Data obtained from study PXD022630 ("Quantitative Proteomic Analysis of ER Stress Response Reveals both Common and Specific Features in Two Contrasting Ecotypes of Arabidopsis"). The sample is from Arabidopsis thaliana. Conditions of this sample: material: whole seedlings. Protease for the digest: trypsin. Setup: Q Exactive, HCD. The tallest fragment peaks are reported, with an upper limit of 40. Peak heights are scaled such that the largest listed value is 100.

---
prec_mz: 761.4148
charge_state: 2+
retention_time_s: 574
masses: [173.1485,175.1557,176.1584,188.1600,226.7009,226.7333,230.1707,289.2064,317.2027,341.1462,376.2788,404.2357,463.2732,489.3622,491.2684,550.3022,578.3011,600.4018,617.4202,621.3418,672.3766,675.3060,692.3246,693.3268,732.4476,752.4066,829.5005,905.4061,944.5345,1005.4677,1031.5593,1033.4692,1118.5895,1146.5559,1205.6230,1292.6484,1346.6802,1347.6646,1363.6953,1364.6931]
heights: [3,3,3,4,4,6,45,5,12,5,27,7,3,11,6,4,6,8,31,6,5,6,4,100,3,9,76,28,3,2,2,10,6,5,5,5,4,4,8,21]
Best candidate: [TMT6plex]-SSSSDPDQLK[TMT6plex], probable
Mods: a TMT 6/10/11-plex tag on the N-terminus and a TMT 6/10/11-plex tag on K10
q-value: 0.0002
Order taken from the database: none
Annotation:
y1+ 376.2788
y2+ 489.3622
y3+ 617.4202
y4+ 732.4476
y5+ 829.5005
y6+ 944.5345
y7+ 1031.5593
y8+ 1118.5895
y9+ 1205.6230
b1+ 317.2027
b2+ 404.2357
b3+ 491.2684
b4+ 578.3011
b5+ 693.3268
b7+ 905.4061
b8+ 1033.4692
b9+ 1146.5559
a1+ 289.2064
a3+ 463.2732
a4+ 550.3022
a8+ 1005.4677
p-H2O++ 752.4066
internal PDQ 341.1462
whole tag 230.1707